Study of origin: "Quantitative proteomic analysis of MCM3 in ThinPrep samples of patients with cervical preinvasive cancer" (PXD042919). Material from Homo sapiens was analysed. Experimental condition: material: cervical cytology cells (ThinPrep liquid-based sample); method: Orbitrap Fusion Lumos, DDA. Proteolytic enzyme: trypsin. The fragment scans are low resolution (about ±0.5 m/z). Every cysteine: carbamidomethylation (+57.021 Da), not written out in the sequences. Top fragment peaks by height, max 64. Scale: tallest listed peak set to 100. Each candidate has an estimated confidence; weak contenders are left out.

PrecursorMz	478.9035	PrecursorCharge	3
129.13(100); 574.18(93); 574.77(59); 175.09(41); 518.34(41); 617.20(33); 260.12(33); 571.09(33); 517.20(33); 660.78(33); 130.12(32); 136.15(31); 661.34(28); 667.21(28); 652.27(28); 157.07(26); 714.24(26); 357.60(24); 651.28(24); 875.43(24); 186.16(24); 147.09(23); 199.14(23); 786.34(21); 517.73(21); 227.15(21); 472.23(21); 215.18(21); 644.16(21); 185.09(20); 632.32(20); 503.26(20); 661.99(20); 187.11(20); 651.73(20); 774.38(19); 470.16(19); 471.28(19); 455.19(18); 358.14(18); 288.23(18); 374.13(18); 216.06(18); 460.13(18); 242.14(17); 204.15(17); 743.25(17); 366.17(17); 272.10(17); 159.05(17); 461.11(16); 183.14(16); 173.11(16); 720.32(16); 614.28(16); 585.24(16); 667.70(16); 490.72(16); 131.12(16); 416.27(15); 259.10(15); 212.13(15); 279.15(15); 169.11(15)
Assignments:
y1 +K: 147.09
y2 +I: 260.12
y9++: 503.26
b5: 517.20
y1-H2O: 129.13
y2-H2O: 242.14
b2-H2O: 169.11
a2: 159.05
y4 or y8++: 460.13
Best hit: EGQDSEELSSLIK
Match probability: 0.90
Chemical formula: C59H99N15O26
Mass error: +0.1 ppm
Matched intensity: 18%
Protein: Hormone-sensitive lipase (LIPE, Q05469)
Protein's organism: Homo sapiens
Order not shown by the fragments: E1-D4, E6-L11